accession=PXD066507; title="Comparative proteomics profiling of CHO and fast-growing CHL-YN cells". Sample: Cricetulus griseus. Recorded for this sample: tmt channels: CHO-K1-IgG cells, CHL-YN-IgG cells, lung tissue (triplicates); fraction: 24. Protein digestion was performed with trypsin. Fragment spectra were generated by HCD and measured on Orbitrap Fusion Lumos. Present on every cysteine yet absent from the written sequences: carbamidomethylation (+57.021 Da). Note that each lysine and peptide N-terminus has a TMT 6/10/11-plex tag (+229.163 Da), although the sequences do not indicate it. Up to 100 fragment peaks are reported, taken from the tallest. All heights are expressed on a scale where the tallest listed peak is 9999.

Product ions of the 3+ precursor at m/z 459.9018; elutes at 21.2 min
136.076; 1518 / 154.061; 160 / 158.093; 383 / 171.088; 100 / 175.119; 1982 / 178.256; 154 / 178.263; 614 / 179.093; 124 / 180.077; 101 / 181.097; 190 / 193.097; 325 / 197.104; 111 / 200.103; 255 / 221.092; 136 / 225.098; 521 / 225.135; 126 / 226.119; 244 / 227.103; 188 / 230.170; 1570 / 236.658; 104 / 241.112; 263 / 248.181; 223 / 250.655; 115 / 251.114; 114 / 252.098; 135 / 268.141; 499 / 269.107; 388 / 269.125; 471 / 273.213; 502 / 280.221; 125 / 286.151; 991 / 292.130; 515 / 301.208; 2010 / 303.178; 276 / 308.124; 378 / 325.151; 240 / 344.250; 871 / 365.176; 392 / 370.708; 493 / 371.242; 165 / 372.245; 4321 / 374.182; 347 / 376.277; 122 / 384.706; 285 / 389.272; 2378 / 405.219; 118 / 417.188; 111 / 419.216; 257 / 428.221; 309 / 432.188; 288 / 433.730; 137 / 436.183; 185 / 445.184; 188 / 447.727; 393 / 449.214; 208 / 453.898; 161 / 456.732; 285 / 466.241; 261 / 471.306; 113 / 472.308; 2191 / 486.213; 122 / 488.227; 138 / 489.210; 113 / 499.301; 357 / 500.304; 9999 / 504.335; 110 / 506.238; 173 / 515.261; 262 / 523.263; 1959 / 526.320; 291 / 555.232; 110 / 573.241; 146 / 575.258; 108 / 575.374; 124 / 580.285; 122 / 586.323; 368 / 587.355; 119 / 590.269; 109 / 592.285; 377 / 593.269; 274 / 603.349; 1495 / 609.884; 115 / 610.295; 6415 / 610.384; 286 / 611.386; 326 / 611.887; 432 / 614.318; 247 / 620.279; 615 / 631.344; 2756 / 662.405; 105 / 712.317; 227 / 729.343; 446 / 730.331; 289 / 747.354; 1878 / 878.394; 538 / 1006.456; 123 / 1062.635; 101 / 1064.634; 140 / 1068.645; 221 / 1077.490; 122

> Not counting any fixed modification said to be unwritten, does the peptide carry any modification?
No, nothing to report.

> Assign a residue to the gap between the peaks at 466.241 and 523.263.
That is a gap of 57.022, so it matches glycine (G) (residue mass 57.021).

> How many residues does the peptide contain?
It contains 10 residues.

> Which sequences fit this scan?
AAQMHSGYQR (0.99)

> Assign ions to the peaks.
| m/z | ion |
|---|---|
| 136.08 | immonium Y |
| 158.09 | y1-NH3 |
| 175.12 | y1 |
| 193.10 | int. GY-CO |
| 197.10 | int. HS-CO |
| 200.10 | int. AQ |
| 221.09 | int. GY |
| 225.10 | int. HS |
| 230.17 | cleaved tag |
| 241.11 | int. MH-CO |
| 269.11 | int. MH |
| 273.21 | a1 |
| 286.15 | y2-NH3 |
| 292.13 | int. YQ |
| 301.21 | b1 |
| 303.18 | y2 |
| 308.12 | int. SGY |
| 344.25 | a2 |
| 365.18 | y6-H2O++ |
| 372.25 | b2 |
| 374.18 | y6++ |
| 384.71 | b5++ |
| 419.22 | b6-H2O++ |
| 428.22 | b6++ |
| 436.18 | int. SGYQ |
| 445.18 | int. HSGY |
| 447.73 | b7-H2O++ |
| 449.21 | y3-NH3 |
| 453.90 | prec-H2O+++ |
| 456.73 | b7++ |
| 466.24 | y3 |
| 472.31 | a3 |
| 500.30 | b3 |
| 506.24 | y4-NH3 |
| 523.26 | y4 |
| 592.29 | y5-H2O |
| 593.27 | y5-NH3 |
| 603.35 | a4 |
| 610.30 | y5 |
| 614.32 | b4-NH3 |
| 631.34 | b4 |
| 729.34 | y6-H2O |
| 730.33 | y6-NH3 |
| 747.35 | y6 |
| 878.39 | y7 |
| 1006.46 | y8 |
| 1077.49 | y9 |